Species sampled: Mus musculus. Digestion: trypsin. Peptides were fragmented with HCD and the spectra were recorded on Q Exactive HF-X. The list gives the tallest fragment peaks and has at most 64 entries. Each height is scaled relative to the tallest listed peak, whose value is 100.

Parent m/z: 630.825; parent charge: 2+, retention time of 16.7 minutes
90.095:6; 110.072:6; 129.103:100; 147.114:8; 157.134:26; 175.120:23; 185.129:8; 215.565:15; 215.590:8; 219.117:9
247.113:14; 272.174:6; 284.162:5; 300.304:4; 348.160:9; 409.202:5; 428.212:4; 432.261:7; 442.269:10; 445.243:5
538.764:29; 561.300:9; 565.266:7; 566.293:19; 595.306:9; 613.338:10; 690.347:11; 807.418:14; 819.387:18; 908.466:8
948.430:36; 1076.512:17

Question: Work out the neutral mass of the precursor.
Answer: 1259.635 Da. Working: subtract the proton mass 1.00728 from the m/z, then multiply by 2.

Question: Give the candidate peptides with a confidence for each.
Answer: ALKEEEEKER
Estimated confidence: secure, 99%

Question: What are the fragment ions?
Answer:
175.120 y1
432.261 y3
561.300 y4
690.347 y5
819.387 y6
948.430 y7
1076.512 y8
538.764 y8^2+
595.306 y9^2+
185.129 b2
442.269 b4
157.134 a2

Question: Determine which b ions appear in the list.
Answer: b2 and b4.

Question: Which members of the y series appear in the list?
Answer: y1, y3, y4, y5, y6, y7, y8 and y9.

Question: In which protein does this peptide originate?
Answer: Ribonucleoside-diphosphate reductase large subunit (Rrm1, P07742), residues 763 to 772.